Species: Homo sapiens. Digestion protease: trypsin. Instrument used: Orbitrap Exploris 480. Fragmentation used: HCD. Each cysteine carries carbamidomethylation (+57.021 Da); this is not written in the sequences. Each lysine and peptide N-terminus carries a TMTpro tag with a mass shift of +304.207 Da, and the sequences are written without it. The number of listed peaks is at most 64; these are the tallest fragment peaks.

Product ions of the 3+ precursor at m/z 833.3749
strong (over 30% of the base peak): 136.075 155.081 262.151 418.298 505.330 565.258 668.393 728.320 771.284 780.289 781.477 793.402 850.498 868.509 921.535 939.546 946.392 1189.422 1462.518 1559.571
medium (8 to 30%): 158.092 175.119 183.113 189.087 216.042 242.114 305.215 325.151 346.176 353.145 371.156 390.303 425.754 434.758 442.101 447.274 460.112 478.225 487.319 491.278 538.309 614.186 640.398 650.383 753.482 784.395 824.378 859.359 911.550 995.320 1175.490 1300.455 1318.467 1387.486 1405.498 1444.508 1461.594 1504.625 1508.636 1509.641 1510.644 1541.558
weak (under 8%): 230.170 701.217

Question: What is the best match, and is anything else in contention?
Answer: LSYLSAPGSEY(ph)SMYSTDSR - 99%

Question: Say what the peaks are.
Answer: y1 = 175.119, y2 = 262.151, y4 = 478.225, y5 = 565.258, y6 = 728.320, y7 = 859.359, y8 = 946.392, y9 = 1189.422, y10 = 1318.467, y11 = 1405.498, y12 = 1462.518, y13 = 1559.571, y13²⁺ = 780.289, b1 = 418.298, b2 = 505.330, b3 = 668.393, b4 = 781.477, b5 = 868.509, b6 = 939.546, y1-NH3 = 158.092, y10-H2O = 1300.455, y11-H2O = 1387.486, y12-H2O = 1444.508, y13-H2O = 1541.558, y13-H2O²⁺ = 771.284, b2-H2O = 487.319, b3-H2O = 650.383, b5-H2O = 850.498, b6-H2O = 921.535, a1 = 390.303, a3 = 640.398, a4 = 753.482, a6 = 911.550, int. PG = 155.081, int. ST = 189.087, int. PGS = 242.114, int. PGSE = 371.156, int. SEY(ph)-H2O = 442.101, int. SEY(ph) = 460.112, int. PGSEY(ph) = 614.186, int. PGSEY(ph)S = 701.217, Y immonium = 136.075, Y(ph) immonium = 216.042, intact tag = 305.215

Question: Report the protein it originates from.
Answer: Tight junction protein 1 (TJP1, Q07157), residues 820 to 838.

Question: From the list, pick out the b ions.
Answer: b1, b2, b3, b4, b5 and b6.

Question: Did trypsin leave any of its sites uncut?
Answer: Missed sites: 0.